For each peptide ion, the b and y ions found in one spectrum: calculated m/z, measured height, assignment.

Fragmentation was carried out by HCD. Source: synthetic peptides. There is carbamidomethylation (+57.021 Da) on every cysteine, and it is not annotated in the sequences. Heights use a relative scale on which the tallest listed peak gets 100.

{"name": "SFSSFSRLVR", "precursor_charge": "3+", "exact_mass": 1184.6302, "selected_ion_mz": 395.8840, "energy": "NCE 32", "Mz": [175.119, 235.108, 274.187, 315.706, 387.271, 389.240, 432.756, 476.272, 549.806], "int": [15, 6, 2, 2, 4, 4, 12, 100, 10], "ann": ["y1", "b2", "y2", "y5++", "y3", "y6++", "y7++", "y8++", "y9++"]}

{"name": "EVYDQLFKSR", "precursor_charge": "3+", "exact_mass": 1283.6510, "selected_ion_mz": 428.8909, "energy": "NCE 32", "Mz": [175.119, 229.118, 262.151, 269.161, 325.703, 389.732, 390.246, 447.246, 528.777, 537.314, 578.311, 650.398, 778.457, 893.484], "int": [9, 3, 25, 7, 9, 25, 44, 96, 62, 100, 1, 69, 28, 26], "ann": ["y1", "b2", "y2", "y4++", "y5++", "y6++", "y3", "y7++", "y8++", "y4", "y9++", "y5", "y6", "y7"]}

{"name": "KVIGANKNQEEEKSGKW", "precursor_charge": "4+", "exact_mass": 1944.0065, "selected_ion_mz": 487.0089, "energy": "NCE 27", "Mz": [205.097, 228.171, 303.174, 341.255, 367.695, 390.214, 432.217, 454.893, 469.313, 477.246, 492.907, 496.738, 516.586, 535.594, 541.801, 560.767, 573.288, 580.979, 583.356, 605.341, 606.323, 617.789, 670.844, 681.836, 734.383, 738.857, 774.376, 802.887, 806.918, 859.429, 863.426, 992.468], "int": [22, 12, 6, 9, 28, 3, 9, 9, 6, 28, 3, 6, 6, 34, 6, 6, 100, 19, 3, 9, 59, 31, 3, 6, 6, 3, 3, 56, 6, 6, 3, 6], "ann": ["y1", "b2", "y5++", "b3", "y6++", "y3", "y7++", "y11+++", "b5", "y4", "y12+++", "y8++", "y13+++", "y14+++", "b10++", "y9++", "y15+++", "b16+++", "b6", "y5", "b11++", "y10++", "b12++", "y11++", "y6", "y12++", "y13++", "y14++", "b15++", "y15++", "y7", "y8"]}

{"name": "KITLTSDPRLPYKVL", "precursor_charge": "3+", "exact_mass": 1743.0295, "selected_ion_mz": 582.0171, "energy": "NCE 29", "Mz": [132.102, 231.170, 242.186, 343.234, 359.265, 456.318, 493.313, 557.366, 644.398, 644.867, 693.393, 701.409, 751.932, 757.440, 759.425, 808.475, 985.619], "int": [2, 13, 3, 2, 2, 3, 100, 2, 4, 2, 5, 1, 7, 7, 49, 2, 3], "ann": ["y1", "y2", "b2", "b3", "y3", "b4", "y8++", "b5", "b6", "y11++", "b12++", "y12++", "y13++", "b13++", "b7", "y14++", "y8"]}

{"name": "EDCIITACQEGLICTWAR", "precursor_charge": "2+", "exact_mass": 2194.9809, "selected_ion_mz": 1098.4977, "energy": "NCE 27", "Mz": [175.119, 246.156, 405.107, 432.235, 518.192, 533.283, 631.276, 693.314, 697.321, 732.323, 803.360, 806.398, 839.906, 919.482, 976.503, 1105.546, 1233.604, 1393.635, 1464.672, 1565.720, 1678.804], "int": [12, 18, 68, 12, 63, 23, 35, 73, 8, 17, 11, 29, 9, 13, 47, 32, 26, 80, 56, 100, 32], "ann": ["y1", "y2", "b3", "y3", "b4", "y4", "b5", "y5", "y11++", "b6", "b7", "y6", "y14++", "y7", "y8", "y9", "y10", "y11", "y12", "y13", "y14"]}

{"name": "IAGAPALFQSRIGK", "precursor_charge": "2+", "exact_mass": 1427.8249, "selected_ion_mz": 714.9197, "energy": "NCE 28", "Mz": [147.113, 185.128, 204.134, 242.150, 313.187, 317.218, 410.240, 474.785, 481.277, 558.830, 560.352, 594.361, 622.859, 658.378, 688.410, 835.478, 948.562, 1019.600, 1116.652, 1244.711], "int": [6, 9, 5, 35, 24, 1, 3, 2, 6, 100, 6, 10, 27, 19, 8, 23, 10, 6, 87, 9], "ann": ["y1", "b2", "y2", "b3", "b4", "y3", "b5", "y8++", "b6", "y10++", "y5", "b7", "y12++", "y13++", "y6", "y7", "y8", "y9", "y10", "y12"]}

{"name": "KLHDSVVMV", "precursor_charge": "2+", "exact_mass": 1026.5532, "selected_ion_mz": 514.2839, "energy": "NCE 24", "Mz": [118.086, 242.186, 249.127, 340.690, 348.195, 379.245, 390.224, 455.744, 494.272, 581.304, 680.373, 779.441, 786.381, 910.482], "int": [18, 1, 74, 3, 5, 4, 50, 100, 3, 1, 18, 94, 2, 29], "ann": ["y1", "b2", "y2", "b6++", "y3", "b3", "b7++", "b8++", "b4", "b5", "b6", "b7", "y7", "b8"]}